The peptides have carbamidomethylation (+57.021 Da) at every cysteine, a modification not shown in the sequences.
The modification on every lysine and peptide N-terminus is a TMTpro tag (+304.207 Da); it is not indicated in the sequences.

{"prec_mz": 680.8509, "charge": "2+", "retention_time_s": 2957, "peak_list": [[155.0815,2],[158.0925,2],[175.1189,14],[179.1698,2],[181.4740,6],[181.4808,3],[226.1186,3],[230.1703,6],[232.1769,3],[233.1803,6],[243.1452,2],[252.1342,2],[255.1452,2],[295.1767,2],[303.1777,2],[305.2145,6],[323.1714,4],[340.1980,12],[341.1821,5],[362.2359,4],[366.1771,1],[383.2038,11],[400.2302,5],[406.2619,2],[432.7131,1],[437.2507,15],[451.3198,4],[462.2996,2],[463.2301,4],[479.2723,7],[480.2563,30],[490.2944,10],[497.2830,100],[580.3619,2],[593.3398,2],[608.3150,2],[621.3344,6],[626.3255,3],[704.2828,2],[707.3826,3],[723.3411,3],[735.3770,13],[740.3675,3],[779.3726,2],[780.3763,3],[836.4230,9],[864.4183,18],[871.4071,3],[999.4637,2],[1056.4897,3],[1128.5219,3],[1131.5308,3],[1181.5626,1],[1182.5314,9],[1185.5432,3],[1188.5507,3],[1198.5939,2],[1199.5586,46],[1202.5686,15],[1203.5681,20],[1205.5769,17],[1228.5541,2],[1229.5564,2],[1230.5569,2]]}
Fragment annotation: y5 = 497.2830 | y5-NH3 = 480.2563 | b5 = 864.4183 | y1 = 175.1189 | b4 = 735.3770 | y4-NH3 = 383.2038 | b2 = 490.2944 | a5 = 836.4230 | whole tag = 305.2145 | b3 = 621.3344 | y4 = 400.2302 | b1 = 362.2359 | int(PPGA) = 323.1714 | y8 = 871.4071 | int(PGA) = 226.1186 | a4 = 707.3826 | y7 = 740.3675 | y6 = 626.3255 | y7-NH3 = 723.3411 | a2 = 462.2996 | y9 = 999.4637 | a3 = 593.3398 | int(PPG) = 252.1342 | y1-NH3 = 158.0925 | int(PG) = 155.0815 | y3 = 303.1777 | y6-H2O = 608.3150
Proposed peptide: GQMNEPPGAR (0.99)
PTMs: only the fixed ones
Theoretical neutral mass: 1359.6890 Da
Mass error: -1.3 ppm
Matched intensity: 54%
Precursor neutral mass: 1359.687 Da

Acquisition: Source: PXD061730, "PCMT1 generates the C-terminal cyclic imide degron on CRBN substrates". Species listed for the study: Homo sapiens and Mus musculus. Sample details: run type: fraction series; material: hippocampus; tmt channels: wild type and Crbn knockout mice (4 each); fraction: 14. Cleavage enzyme: trypsin. Precursors were fragmented using HCD; instrument: Orbitrap Eclipse.